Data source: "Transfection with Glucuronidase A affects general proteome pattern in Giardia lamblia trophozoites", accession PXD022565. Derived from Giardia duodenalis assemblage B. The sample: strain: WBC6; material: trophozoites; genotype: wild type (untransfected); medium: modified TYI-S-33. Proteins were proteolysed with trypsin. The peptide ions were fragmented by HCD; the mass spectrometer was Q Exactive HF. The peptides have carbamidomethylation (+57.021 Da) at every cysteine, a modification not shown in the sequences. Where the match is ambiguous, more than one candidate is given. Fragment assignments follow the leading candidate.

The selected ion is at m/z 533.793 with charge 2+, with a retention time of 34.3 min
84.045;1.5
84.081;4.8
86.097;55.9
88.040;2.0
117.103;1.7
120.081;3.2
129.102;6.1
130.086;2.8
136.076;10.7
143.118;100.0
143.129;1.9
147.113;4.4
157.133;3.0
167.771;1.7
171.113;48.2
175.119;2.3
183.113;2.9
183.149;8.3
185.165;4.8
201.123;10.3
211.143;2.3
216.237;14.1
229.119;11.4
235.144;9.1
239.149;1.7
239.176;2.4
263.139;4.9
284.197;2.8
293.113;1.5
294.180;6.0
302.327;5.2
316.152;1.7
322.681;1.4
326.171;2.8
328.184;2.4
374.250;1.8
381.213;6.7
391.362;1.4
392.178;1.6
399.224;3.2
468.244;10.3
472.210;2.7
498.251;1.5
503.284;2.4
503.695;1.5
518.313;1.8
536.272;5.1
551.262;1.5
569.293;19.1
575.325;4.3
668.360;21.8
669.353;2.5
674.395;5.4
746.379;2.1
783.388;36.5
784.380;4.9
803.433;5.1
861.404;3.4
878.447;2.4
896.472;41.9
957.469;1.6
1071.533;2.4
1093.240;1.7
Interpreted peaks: 147.113 (y1 +K), 294.180 (y2 +F), 381.213 (y3 +S), 468.244 (y4 +S), 569.293 (y5 +T), 668.360 (y6 +V), 783.388 (y7 +D), 896.472 (y8 +L), 171.113 (b2 +AV), 284.197 (b3 +L), 399.224 (b4 +D), 129.102 (y1-H2O), 130.086 (y1-NH3), 326.171 (y6-NH3++), 143.118 (a2), 183.113 (internal VT-H2O), 201.123 (internal VT), 229.119 (internal LD), 316.152 (internal DVT), 328.184 (internal VLD), 84.081 (imm. K-NH3), 86.097 (imm. L/I), 88.040 (imm. D), 120.081 (imm. F)
Top hit: AVLDVTSSFK
Probability correct: 0.99
Elemental formula: C48H79N11O16
Bond coverage: 8 of 9
From protein: Protein disulfide isomerase PDI5/thiol disulfide oxidoreductase/ DsbA family protein (QR46_2624, A0A132NTH6)
Residues: 14-23
Measured neutral mass: 1065.571 Da
Order not shown by the fragments: A1-V2